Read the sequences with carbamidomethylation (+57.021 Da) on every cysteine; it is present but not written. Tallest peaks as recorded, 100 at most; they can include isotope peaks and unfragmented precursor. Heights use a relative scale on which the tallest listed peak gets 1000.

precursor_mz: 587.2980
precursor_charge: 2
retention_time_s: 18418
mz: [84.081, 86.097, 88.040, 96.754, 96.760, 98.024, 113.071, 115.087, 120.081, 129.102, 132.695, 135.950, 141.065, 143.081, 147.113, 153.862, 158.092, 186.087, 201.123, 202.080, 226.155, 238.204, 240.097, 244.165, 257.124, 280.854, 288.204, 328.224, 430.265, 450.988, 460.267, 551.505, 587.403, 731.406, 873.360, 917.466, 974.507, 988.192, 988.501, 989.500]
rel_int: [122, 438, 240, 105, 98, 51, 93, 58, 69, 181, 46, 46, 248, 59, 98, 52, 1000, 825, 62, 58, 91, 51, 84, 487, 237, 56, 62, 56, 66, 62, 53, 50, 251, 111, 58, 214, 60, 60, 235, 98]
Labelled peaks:
| m/z | ion |
|---|---|
| 147.113 | y(1) +K |
| 244.165 | y(2) +P |
| 430.265 | y(4) +SV |
| 731.406 | y(7) +GPF |
| 917.466 | y(9) +GE |
| 988.501 | y(10) +A |
| 186.087 | b(2) +NA |
| 257.124 | b(3) +A |
| 129.102 | y(1)-H2O |
| 226.155 | y(2)-H2O |
| 240.097 | b(3)-NH3 |
| 158.092 | a(2) |
| 115.087 | int AA-CO |
| 143.081 | int AA |
| 84.081 | imm K-NH3 |
| 120.081 | imm F |
| 989.500 | y(10) iso1 |
Candidate sequences:
1. NAAGEGPFSVPK, probability 0.99
Mods: none
Monoisotopic mass: 1172.5826 Da
Precursor error: -1.0 ppm
Bonds covered: 6 of 11
Measured neutral mass: 1172.581 Da
Residues whose order the peaks leave open: N1-A2, G4-E5, G6-F8, S9-V10

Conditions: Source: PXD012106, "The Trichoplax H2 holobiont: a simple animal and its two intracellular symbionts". Species of origin: Trichoplax sp. H2. Sample conditions: material: whole animals. Protein digestion was performed with trypsin. MS2 spectra: HCD, acquired on Q Exactive.